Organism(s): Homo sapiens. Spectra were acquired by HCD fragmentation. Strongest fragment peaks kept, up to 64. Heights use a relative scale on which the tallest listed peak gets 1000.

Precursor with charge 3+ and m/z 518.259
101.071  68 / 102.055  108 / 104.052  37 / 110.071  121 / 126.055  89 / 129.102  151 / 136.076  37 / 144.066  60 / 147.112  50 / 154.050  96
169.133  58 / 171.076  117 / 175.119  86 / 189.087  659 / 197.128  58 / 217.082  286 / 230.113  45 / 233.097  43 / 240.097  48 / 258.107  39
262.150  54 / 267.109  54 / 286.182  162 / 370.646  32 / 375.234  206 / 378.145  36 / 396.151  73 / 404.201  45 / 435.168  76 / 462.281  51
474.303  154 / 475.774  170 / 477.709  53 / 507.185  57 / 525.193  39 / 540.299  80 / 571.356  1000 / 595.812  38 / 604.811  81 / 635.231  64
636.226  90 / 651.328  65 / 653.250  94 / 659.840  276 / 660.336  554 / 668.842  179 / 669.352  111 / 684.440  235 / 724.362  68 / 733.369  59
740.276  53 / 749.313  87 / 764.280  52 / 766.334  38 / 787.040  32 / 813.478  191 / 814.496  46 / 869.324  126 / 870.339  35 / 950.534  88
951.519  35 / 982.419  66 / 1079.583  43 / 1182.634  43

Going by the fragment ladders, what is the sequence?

The neutral mass of the precursor (m/z 518.259, 3+) is 1551.755 Da.

Stepping through the y ions from the C-terminus, beginning from water plus a proton (19.018):
y1 175.119: +156.101 = R
y2 262.150: +87.031 = S
y3 375.234: +113.084 = L/I
y4 474.303: +99.069 = V
y5 571.356: +97.053 = P
y6 684.440: +113.084 = L/I
y7 813.478: +129.038 = E
y8 950.534: +137.056 = H
y9 1079.583: +129.049 = E
The last y ion falls 473.18 short of MH+, which corresponds to residues left unassigned

b series, reading in from the N-terminus, initial value a proton (1.007):
b2 217.082: +216.075 = a gap that may be D + T, or E + S (this step gives no order)
b(n) 740.276: +523.194 = residues left unassigned
b(n) 869.324: +129.048 = E
b(n) 982.419: +113.095 = L/I

b 217.082 plus y 1079.583 differs from the neutral mass plus two protons by 257.10 = a gap that may be A + W, or E + Q (this step gives no order)

From these steps alone: [216.075 Da][257.10 Da]EHELPVLSR. L stands for leucine or isoleucine, which have the same mass.

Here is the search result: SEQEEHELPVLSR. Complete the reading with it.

- SE: calculated 216.075, observed 216.075
- QE: calculated 257.101, observed 257.10
Whole peptide: calculated 1551.753 Da, measured 1551.755.

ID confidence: 0.99
Fragment ions: 175.119 = y1 | 262.150 = y2 | 375.234 = y3 | 474.303 = y4 | 571.356 = y5 | 286.182 = y5^2+ | 684.440 = y6 | 813.478 = y7 | 950.534 = y8 | 475.774 = y8^2+ | 1079.583 = y9 | 540.299 = y9^2+ | 604.811 = y10^2+ | 668.842 = y11^2+ | 733.369 = y12^2+ | 217.082 = b2 | 740.276 = b6 | 370.646 = b6^2+ | 869.324 = b7 | 435.168 = b7^2+ | 982.419 = b8 | 595.812 = y10-18^2+ | 659.840 = y11-18^2+ | 660.336 = y11-17^2+ | 724.362 = y12-18^2+ | 189.087 = a2 | 169.133 = int PV-28 | 197.128 = int PV | 230.113 = int EQ-28 | 240.097 = int EQ-18 | 258.107 = int EQ | 267.109 = int EH | 396.151 = int EEH | 525.193 = int EEHE | 101.071 = imm(Q) | 102.055 = imm(E) | 110.071 = imm(H)